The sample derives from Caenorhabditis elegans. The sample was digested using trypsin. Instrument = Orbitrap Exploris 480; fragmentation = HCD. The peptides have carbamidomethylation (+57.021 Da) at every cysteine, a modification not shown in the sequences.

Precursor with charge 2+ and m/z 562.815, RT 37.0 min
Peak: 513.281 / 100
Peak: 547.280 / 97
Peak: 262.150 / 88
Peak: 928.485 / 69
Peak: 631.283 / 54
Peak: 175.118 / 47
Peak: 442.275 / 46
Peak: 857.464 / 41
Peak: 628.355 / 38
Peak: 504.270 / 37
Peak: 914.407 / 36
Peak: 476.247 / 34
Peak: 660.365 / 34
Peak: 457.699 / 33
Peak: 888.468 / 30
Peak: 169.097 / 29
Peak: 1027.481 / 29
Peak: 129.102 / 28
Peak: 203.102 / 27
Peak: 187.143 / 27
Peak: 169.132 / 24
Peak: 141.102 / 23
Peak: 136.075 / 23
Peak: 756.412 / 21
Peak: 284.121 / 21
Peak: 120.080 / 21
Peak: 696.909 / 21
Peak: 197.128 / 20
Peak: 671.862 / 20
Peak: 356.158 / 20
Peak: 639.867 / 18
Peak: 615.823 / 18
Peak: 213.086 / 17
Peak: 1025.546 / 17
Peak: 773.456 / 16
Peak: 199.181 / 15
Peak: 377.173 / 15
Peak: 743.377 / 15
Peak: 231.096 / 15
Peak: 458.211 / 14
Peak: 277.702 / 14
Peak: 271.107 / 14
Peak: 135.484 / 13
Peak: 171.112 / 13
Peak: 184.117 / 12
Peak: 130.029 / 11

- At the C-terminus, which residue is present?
  R = arginine.

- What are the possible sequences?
  VPATQWPGIR
How sure: very strong, 99%
Competing matches: nothing close

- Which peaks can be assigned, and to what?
  y1 (175.118), y4 (442.275), y5 (628.355), y6 (756.412), y7 (857.464), y8 (928.485), y9 (1025.546), y9^2 (513.281), b2 (197.128), y9-H2O^2 (504.270), a2 (169.132)

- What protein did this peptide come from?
  YKT6 (Yeast v-SNARE) homolog (ykt-6, Q9TXZ9), residues 107 to 116.

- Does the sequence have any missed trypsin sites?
  It has none.